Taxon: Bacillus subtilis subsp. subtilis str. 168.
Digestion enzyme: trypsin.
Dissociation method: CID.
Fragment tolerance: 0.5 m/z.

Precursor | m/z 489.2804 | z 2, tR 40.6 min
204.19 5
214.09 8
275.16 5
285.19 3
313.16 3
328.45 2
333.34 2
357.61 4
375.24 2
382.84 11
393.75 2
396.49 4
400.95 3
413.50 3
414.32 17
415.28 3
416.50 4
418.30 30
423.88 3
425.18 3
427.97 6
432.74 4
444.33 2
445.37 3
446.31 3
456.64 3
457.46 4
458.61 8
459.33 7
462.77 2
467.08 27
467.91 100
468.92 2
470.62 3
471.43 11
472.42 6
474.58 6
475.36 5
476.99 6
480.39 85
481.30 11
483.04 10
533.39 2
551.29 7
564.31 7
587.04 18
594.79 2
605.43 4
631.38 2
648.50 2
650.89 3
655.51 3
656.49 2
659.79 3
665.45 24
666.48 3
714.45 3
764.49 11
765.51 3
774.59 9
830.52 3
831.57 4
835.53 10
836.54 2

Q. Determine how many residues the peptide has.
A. The peptide is 9 residues long.

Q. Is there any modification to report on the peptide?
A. Yes (carbamylation on the N-terminus).

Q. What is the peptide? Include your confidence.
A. [+43.0058]-VAVNHPLGK
Confidence in the match: highly likely, 85%

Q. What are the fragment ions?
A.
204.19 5 y2
214.09 8 b2
275.16 5 n/a
285.19 3 a3
313.16 3 b3
328.45 2 n/a
333.34 2 n/a
357.61 4 n/a
375.24 2 n/a
382.84 11 y7++
393.75 2 n/a
396.49 4 n/a
400.95 3 n/a
413.50 3 n/a
414.32 17 y4
415.28 3 y4 iso1
416.50 4 n/a
418.30 30 y8++
423.88 3 n/a
425.18 3 n/a
427.97 6 n/a
432.74 4 n/a
444.33 2 n/a
445.37 3 n/a
446.31 3 n/a
456.64 3 n/a
457.46 4 n/a
458.61 8 n/a
459.33 7 n/a
462.77 2 n/a
467.08 27 n/a
467.91 100 n/a
468.92 2 n/a
470.62 3 n/a
471.43 11 n/a
472.42 6 n/a
474.58 6 n/a
475.36 5 n/a
476.99 6 n/a
480.39 85 precursor-H2O++
481.30 11 n/a
483.04 10 n/a
533.39 2 n/a
551.29 7 y5
564.31 7 b5
587.04 18 n/a
594.79 2 n/a
605.43 4 n/a
631.38 2 n/a
648.50 2 n/a
650.89 3 n/a
655.51 3 n/a
656.49 2 n/a
659.79 3 n/a
665.45 24 y6
666.48 3 y6 iso1
714.45 3 n/a
764.49 11 y7
765.51 3 y7 iso1
774.59 9 b7
830.52 3 n/a
831.57 4 b8
835.53 10 y8
836.54 2 y8 iso1